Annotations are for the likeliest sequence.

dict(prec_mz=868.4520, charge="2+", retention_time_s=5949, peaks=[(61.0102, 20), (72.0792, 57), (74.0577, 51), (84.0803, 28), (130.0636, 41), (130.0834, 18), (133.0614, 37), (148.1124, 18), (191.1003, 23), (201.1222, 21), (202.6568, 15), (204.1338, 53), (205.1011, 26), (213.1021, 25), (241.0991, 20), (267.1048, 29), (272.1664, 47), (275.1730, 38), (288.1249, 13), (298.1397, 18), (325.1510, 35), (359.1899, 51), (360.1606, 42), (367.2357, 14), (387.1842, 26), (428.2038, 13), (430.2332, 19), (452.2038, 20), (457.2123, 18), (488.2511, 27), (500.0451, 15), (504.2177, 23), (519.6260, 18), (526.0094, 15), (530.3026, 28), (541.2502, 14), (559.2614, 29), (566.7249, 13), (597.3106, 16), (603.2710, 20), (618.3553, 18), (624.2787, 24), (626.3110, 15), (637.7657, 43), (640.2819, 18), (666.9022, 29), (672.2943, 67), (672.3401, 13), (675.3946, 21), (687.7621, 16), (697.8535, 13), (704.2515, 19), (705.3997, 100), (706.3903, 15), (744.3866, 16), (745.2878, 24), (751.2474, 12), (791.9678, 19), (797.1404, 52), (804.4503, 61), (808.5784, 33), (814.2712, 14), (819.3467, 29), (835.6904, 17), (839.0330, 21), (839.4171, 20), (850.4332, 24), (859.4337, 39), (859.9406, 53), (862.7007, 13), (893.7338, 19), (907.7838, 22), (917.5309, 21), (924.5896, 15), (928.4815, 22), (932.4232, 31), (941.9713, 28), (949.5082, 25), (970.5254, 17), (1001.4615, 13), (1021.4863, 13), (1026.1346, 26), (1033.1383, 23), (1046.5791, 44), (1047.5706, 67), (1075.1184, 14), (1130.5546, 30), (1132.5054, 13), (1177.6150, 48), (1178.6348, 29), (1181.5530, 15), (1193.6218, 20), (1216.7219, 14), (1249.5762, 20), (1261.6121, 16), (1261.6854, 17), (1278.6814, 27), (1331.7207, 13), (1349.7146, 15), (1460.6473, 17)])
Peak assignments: {"204.13": "y2 +GK", "275.17": "y3 +A", "618.36": "y6 +MVL", "705.40": "y7 +S", "804.45": "y8 +V", "917.53": "y9 +I", "1046.58": "y10 +E", "1177.62": "y11 +M", "1278.68": "y12 +T", "1349.71": "y13 +A", "201.12": "b2 +VT", "387.18": "b4 +DA", "559.26": "b6 +AT", "819.35": "b8 +ME", "932.42": "b9 +I", "1249.58": "b12 +VSM", "130.08": "y1-NH3", "1331.72": "y13-H2O", "298.14": "b3-H2O", "541.25": "b6-H2O", "672.29": "b7-H2O", "359.19": "a4", "859.43": "precursor-H2O^2", "859.94": "precursor-NH3^2", "72.08": "immonium V", "84.08": "immonium K-NH3"}
Best hit: VTDAATMEIVSMVLAGK [99%]
Modified residues: none
Monoisotopic mass: 1734.8896 Da
Explained intensity: 36%
Backbone bonds with an ion: 12 of 16
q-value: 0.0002
Neutral mass: 1734.889 Da
Order not shown by the fragments: V1-T2, D3-A4, V13-L14, G16-K17

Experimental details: The origin of the sample is Morus alba. Sample conditions: material: suspension culture cells; extract: total protein, phenol extraction, tryptic digest; time: 72 h. Proteolysis: trypsin. The spectra come from 6550 iFunnel Q-TOF LC/MS, and fragmentation was by CID.